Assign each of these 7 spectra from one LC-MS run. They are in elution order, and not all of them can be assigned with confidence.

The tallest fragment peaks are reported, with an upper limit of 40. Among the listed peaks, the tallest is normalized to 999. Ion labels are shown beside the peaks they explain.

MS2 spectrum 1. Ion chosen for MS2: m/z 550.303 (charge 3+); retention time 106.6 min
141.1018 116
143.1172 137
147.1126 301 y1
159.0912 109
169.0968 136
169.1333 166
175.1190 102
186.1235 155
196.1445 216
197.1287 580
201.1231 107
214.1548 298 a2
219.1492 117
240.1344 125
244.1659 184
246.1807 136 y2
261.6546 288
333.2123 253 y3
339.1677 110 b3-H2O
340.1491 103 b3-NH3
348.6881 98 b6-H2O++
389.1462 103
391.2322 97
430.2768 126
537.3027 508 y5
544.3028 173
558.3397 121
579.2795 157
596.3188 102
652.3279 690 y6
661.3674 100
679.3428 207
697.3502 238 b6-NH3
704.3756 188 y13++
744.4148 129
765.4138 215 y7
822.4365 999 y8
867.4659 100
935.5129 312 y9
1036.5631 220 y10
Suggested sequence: QIDAK[+57.0215]TLGLDGFSVK
Chance of being right: 75%

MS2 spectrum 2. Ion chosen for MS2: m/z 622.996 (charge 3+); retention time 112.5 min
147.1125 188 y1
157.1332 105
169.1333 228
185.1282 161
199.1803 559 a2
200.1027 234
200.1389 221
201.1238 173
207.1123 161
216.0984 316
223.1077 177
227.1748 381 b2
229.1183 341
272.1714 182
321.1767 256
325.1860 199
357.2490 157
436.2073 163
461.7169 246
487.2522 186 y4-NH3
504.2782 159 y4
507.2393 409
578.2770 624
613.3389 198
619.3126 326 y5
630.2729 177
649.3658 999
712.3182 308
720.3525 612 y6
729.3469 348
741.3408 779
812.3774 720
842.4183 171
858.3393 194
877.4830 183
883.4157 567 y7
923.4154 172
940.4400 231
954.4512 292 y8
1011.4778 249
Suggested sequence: LIMPVGTSLAYTDQQTK picked at isotope +1
Chance of being right: 90%
Modifications: none
Elemental formula: C82H136N20O27S
Calculated mass: 1864.9605 Da
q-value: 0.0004
Protein match: Acriflavin resistance protein (acrD, Q6MP63)
Protein positions: 569-585

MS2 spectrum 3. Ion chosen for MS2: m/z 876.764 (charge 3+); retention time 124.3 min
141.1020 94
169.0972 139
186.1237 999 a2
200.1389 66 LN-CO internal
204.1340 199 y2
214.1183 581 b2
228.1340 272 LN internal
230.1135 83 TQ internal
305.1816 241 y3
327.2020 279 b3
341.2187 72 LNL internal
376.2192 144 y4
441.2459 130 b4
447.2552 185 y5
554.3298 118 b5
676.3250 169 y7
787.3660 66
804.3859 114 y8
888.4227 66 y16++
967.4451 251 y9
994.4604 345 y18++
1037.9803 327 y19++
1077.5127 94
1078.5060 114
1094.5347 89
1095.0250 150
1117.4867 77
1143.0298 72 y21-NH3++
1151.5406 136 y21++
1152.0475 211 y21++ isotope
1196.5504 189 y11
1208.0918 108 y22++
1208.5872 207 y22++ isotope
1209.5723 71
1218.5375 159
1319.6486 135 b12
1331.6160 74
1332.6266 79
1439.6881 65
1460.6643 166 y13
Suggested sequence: NVLNLSPDTTIEITQYQNDAATGK plus a sodium ion in place of a proton (+21.982 Da), site not determined
Chance of being right: 90%
Protein match: FecR protein domain-containing protein (B9G79_06095, A0A1Z3N6U7)
Protein positions: 72-95

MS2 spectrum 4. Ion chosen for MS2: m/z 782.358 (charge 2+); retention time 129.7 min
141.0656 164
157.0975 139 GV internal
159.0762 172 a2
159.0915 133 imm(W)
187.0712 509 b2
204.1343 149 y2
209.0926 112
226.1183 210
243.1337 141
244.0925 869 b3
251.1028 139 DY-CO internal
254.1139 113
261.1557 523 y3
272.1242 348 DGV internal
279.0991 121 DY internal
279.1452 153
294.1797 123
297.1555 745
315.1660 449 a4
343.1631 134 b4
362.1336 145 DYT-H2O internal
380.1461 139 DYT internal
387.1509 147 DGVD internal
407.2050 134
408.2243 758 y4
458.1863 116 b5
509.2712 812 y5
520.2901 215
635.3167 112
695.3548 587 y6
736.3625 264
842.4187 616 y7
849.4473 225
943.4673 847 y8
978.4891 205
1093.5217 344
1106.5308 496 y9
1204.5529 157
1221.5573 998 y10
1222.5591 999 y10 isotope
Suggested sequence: ADGVDYTFWTFGGK
Chance of being right: 99%
Modifications: none
Elemental formula: C74H98N16O22
Calculated mass: 1562.7042 Da
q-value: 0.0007
Termini: one end was not made by the enzyme

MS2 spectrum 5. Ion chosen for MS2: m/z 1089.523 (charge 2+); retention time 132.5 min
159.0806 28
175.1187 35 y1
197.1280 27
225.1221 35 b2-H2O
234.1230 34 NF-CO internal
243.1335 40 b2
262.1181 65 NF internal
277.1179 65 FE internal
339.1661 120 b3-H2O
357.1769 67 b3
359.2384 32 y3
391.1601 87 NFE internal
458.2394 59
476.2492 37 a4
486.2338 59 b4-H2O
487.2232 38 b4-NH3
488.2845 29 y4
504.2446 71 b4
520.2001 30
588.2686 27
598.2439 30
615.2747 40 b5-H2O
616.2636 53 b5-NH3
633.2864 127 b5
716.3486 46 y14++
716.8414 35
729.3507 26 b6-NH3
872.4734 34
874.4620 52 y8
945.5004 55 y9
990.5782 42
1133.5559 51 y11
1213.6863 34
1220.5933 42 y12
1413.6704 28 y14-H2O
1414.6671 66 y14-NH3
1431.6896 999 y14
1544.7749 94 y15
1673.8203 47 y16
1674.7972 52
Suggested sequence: ELNFEIPNSGMAGSLEEALR picked at isotope +1
Chance of being right: 75%

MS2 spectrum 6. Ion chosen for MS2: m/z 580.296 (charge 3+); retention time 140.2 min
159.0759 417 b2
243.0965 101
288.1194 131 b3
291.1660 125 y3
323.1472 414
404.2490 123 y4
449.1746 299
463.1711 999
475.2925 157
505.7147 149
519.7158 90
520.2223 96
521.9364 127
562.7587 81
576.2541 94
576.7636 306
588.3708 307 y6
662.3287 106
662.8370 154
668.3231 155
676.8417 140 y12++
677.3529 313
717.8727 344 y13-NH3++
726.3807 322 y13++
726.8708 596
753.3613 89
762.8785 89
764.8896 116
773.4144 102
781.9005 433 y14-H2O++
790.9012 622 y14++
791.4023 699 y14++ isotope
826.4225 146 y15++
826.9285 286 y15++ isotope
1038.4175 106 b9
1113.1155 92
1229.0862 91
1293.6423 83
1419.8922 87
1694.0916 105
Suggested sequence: SAEVNWAEIIIALGSK, carrying a calcium ion in place of two protons (+37.947 Da) at an undetermined site
Chance of being right: 90%
Protein match: N-acetyltransferase domain-containing protein (Bd2465, Q6MKD4)
Protein positions: 121-136

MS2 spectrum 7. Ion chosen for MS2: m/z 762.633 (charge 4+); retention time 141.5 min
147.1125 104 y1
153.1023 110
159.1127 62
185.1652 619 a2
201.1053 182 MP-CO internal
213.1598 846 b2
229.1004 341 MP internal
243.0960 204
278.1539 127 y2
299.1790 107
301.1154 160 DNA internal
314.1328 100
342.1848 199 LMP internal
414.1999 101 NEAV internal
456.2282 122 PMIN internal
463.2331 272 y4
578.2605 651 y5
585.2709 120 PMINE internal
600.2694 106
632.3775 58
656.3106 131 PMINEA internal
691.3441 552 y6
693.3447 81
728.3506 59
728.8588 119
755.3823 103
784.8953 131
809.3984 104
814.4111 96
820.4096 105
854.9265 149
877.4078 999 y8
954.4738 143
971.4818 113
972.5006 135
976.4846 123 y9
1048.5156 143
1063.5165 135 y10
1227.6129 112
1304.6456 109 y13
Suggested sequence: VLMPMINEAVYTLHEGIASVDAIDNAMK picked at isotope +2
Chance of being right: 85%
Could also be: VLMPMIN[+0.9840]EAVYTLHEGIASVDAIDNAMK picked at isotope +1 - 5%
Deamidation and a 13C precursor both add about 1 Da.
Modifications: none
Elemental formula: C133H217N33O42S3
Calculated mass: 3044.5021 Da
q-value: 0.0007
Protein match: 3-hydroxybutyryl-CoA dehydrogenase (Bd1850, Q6MM00)
Protein positions: 193-220

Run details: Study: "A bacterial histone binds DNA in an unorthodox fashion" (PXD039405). Recorded for this sample: organism: Bdellovibrio bacteriovorus; material: cells; extract: whole cell extract; method: Q Exactive, HCD, 120 min gradient. The digesting enzyme was trypsin. Fragmentation method: HCD.